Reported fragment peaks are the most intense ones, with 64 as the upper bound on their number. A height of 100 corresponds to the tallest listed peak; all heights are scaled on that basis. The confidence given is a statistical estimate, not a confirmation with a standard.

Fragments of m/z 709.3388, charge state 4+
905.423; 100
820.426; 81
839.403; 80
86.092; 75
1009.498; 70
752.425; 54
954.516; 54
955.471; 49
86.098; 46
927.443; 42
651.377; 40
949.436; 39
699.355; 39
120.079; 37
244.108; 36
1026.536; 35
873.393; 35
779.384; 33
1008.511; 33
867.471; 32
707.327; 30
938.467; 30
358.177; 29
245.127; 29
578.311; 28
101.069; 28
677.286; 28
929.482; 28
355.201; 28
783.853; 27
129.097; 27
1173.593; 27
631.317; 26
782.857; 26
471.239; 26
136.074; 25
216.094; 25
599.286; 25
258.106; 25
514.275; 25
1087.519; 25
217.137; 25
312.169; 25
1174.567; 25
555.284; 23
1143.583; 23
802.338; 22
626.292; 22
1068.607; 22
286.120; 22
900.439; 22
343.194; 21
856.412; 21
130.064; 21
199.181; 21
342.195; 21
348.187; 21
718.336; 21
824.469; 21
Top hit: IGGELEEQAVMLEDFSHELESTQSR
Posterior probability: 90%
Other contenders: none close
Modified residues: none
Molecular formula: C119H188N32O46S
Calculated monoisotopic mass: 2833.3076 Da
Matched intensity: 28%
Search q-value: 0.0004
Protein match: Syntaxin-6 (STX6, O43752)
Residues: 190-214
Precursor neutral mass: 2833.326 Da
What each peak is: immonium L/I 86.098, immonium F 120.079, y2-NH3 245.127, y6 707.327, y12++ 718.336, y13++ 782.857, y7 820.426, y14++ 839.403, b8 856.412, b9 927.443, b10-H2O 1008.511, b10-NH3 1009.498, b10 1026.536

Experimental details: Sample source (organism): Homo sapiens. Recorded for this sample: material: induced pluripotent stem cells; strain: 32R1-P32. The peptides come from proteins digested with trypsin. Note that the instrument was TripleTOF 5600.